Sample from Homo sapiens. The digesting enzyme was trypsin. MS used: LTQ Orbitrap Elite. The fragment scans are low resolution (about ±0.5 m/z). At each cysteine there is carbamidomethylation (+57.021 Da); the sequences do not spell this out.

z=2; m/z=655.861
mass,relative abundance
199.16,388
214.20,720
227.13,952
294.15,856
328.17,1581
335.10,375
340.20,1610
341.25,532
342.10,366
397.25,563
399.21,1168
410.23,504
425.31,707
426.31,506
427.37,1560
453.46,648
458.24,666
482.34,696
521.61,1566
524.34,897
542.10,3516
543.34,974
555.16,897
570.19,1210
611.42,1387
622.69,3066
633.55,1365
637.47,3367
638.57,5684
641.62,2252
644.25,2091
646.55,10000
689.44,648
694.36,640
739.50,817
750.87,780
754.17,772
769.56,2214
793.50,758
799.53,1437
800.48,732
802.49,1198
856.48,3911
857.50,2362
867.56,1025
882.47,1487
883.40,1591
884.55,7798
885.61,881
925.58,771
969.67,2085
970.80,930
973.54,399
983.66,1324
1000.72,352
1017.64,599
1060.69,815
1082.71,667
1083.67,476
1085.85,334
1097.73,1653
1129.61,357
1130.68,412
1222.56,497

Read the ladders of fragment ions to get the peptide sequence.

Precursor m/z 655.861 at 2+ works out to 1309.707 Da neutral mass.

y series, C-terminal residue first, counted from water plus a proton (19.018):
y2 294.15: +275.13 = a mass that would fit C(+57.02) + D, or F + K/Q, or K/Q + M(+15.99)
y4 521.61: +227.46 = a mass that would fit A + R, or K/Q + V, or L/I + N
y5 622.69: +101.08 = T
y6 769.56: +146.87 = F
y7 884.55: +114.99 = D
y8 983.66: +99.11 = V
y9 1097.73: +114.07 = N
The whole peptide (MH+) lies 212.98 above the last y ion, matching a mass that would fit G + R, or N + V

Take a proton (1.007) as the start and read the b series from the N-terminus:
b2 214.20: +213.19 = a mass that would fit G + R, or N + V
b3 328.17: +113.97 = N
b4 427.37: +99.20 = V
b5 542.10: +114.73 = D
b6 689.44: +147.34 = F
b? 1017.64: +328.20 = an unresolved gap
b? 1130.68: +113.04 = L/I
From the last b ion to the whole peptide (MH+, less water): 162.02 = an unresolved gap

What the steps support is [213.19 Da]NVDFT[227.46 Da]L[162.02 Da]; they leave the rest open. L is written for L/I.

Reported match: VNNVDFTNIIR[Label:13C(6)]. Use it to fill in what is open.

213.19 Da is VN, whose residues add up to 213.111.
227.46 Da is NI, whose residues add up to 227.127.
162.02 Da is R[Label:13C(6)], whose residues add up to 162.121.
Its calculated mass is 1309.709 Da, and the precursor gives 1309.707.

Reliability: 0.99
What each peak is: 646.55: p-H2O^2 | 884.55: y7 | 542.10: b5 | 622.69: y5 | 769.56: y6 | 1097.73: y9 | 328.17: b3 | 521.61: y4 | 427.37: b4 | 983.66: y8 | 399.21: a4 | 867.56: y7-NH3 | 524.34: b5-H2O | 885.61: y7 13C | 294.15: y2 | 214.20: b2 | 689.44: b6 | 1017.64: b9 | 410.23: b4-NH3 | 1130.68: b10 | 1000.72: b9-NH3